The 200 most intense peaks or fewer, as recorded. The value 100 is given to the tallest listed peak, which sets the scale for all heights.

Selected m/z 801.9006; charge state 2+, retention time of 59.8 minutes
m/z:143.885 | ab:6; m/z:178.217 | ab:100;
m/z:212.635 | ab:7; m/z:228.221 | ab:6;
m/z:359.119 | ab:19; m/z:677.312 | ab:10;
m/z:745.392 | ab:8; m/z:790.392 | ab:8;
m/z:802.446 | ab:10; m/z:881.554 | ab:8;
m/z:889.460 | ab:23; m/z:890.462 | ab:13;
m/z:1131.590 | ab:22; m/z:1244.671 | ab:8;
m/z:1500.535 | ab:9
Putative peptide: DDQLK[GG]VIEC[Carbamidomethyl]NVR (90%)
Chemical formula: C65H111N21O24S
Mass error: +2.2 ppm
Matched intensity: 40%
Backbone bonds with an ion: 5 of 11
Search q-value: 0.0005
Precursor neutral mass: 1601.787 Da
Order not shown by the fragments: D1-Q3, E8-R12
Assignments: 359.119 b3, 677.312 y5, 790.392 y6, 889.460 y7, 890.462 y7 M+1, 1131.590 y8, 1244.671 y9

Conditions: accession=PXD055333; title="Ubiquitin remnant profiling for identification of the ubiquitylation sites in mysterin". Organism(s): Homo sapiens. Sample details: strain: HEK293T; material: cells; extract: K-ε-GG ubiquitin remnant peptide enrichment. The sample was digested using trypsin. Peptides were fragmented with HCD and the spectra were recorded on Orbitrap Fusion Lumos.